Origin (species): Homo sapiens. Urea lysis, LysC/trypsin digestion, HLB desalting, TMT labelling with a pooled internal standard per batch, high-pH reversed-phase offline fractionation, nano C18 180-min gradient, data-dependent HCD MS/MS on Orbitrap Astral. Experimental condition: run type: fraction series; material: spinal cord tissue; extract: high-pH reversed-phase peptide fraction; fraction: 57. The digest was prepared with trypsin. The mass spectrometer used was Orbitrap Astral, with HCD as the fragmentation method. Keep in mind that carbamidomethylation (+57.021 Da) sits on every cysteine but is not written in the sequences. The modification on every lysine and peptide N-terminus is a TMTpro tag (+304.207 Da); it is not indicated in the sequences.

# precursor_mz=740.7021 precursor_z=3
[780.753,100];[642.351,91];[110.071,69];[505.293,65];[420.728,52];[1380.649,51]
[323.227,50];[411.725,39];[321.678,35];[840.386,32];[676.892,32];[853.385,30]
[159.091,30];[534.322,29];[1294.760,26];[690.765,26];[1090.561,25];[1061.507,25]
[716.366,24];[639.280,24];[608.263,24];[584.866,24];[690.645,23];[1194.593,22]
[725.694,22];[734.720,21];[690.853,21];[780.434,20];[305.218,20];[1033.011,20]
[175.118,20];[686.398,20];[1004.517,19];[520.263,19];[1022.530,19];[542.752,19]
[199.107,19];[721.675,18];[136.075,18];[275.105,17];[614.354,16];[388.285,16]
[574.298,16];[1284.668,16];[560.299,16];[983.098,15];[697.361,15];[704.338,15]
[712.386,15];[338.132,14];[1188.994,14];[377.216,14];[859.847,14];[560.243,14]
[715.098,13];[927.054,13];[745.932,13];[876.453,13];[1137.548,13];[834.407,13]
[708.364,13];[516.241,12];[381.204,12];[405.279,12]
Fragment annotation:
* 110.071 = imm. H
* 159.091 = imm. W
* 175.118 = y1
* 321.678 = b3²⁺
* 377.216 = y3
* 411.725 = b5-H2O²⁺
* 420.728 = b5²⁺
* 505.293 = b2
* 614.354 = a3
* 642.351 = b3
* 876.453 = y7-NH3
* 1004.517 = y8-H2O
* 1022.530 = y8
* 1137.548 = y9
* 1380.649 = y11
Best candidate: AEHPTWGDEQLFQTTR, probability 99%
PTMs: only the fixed ones | Explained intensity: 34% | Bonds covered: 7 of 15 | Protein: Prostaglandin G/H synthase 1 (PTGS1, P23219) | Residues: 317-332 | Taxon: Homo sapiens | Stretches of unproven order: A1-E2, P4-T5, W6-G7, E9-Q13